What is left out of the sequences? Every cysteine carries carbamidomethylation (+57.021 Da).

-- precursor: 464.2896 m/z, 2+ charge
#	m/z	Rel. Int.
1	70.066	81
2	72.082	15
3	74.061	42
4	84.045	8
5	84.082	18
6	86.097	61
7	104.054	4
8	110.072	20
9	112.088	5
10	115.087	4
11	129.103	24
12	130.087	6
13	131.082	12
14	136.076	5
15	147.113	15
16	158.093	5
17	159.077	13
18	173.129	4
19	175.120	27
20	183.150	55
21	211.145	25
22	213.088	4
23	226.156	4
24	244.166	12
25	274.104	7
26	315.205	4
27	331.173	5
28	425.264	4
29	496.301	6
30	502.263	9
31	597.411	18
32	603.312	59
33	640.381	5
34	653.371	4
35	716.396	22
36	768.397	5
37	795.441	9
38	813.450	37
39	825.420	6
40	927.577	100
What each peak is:
70.066: P immonium
72.082: V immonium
86.097: L/I immonium
112.088: R-NH3 immonium
158.093: y1-NH3
175.120: y1
331.173: b3
597.411: y5
640.381: b6
927.577: precursor
Candidate peptides:
  SSRPLVLR - 90%
Modified residues: none
Molecular formula: C40H74N14O11
Precursor mass error: -1.6 ppm
Explained intensity: 42%
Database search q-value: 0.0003
Protein's organism: Streptomyces rimosus
Precursor neutral mass: 926.565 Da

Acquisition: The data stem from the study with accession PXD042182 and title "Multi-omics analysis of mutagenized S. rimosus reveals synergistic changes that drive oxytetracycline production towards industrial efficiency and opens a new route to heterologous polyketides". The sample under study is from Streptomyces rimosus subsp. rimosus. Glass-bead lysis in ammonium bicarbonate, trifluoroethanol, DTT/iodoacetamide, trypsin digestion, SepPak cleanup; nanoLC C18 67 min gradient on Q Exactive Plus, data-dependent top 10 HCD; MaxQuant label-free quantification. Experimental condition: material: cells. The digesting enzyme was trypsin. Charge deconvolution was applied to those fragments whose charge was readable.